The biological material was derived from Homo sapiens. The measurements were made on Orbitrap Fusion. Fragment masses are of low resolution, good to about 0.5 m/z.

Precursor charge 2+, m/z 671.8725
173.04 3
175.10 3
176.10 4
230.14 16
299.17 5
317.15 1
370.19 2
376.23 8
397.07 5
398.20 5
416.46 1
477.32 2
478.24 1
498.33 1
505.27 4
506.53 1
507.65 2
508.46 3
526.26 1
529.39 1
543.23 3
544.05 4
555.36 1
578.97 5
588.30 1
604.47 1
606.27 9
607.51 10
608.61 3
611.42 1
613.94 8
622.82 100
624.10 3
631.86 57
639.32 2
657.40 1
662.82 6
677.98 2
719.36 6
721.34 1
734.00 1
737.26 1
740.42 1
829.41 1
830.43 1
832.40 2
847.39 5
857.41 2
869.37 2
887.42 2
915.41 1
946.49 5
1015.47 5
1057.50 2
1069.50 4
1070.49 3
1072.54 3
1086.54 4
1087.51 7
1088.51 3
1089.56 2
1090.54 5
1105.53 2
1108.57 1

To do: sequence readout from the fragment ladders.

Converting the precursor at m/z 671.8725 (2+) to neutral mass gives 1341.730 Da.

The y ladder begins at 19.018 (water plus a proton) and is read from the C-terminus:
y1 376.23: +357.21 = K(+229.16)
y2 505.27: +129.04 = E
y3 606.27: +101.00 = T
y5 847.39: +241.12 = a gap that could be L/I + Q
y6 946.49: +99.10 = V
Subtract the last y ion from the whole peptide (MH+): 396.25 = an unassigned stretch

b ladder, read from the N-terminal end, beginning with a proton (1.007):
b(n) 397.07: +396.06 = an unassigned stretch
b(n) 624.10: +227.03 = a gap that could be A + R, or L/I + N, or Q + V

Joining the ladders at b 624.10 and y 847.39: 127.75 = Q
Joining the ladders at b 624.10 and y 606.27: 113.37 = L/I

Sequence with mass gaps: <gap 396.06>VQLTEK[TMT6plex]. L = Leu or Ile.

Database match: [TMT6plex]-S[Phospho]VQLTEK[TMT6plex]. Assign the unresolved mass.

396.06: [TMT6plex]-S[Phospho], 396.161 by calculation
Calculated mass 1341.731 Da; observed 1341.730 Da.

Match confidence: 0.99
Fragment annotation: 376.23 [y1+] | 397.07 [b1+] | 398.20 [b2-H3PO4+] | 505.27 [y2+] | 526.26 [b3-H3PO4+] | 606.27 [y3+] | 622.82 [p-H3PO4++] | 624.10 [b3+] | 639.32 [b4-H3PO4+] | 662.82 [p-H2O++] | 740.42 [b5-H3PO4+] | 847.39 [y5+] | 869.37 [b6-H3PO4+] | 946.49 [y6+]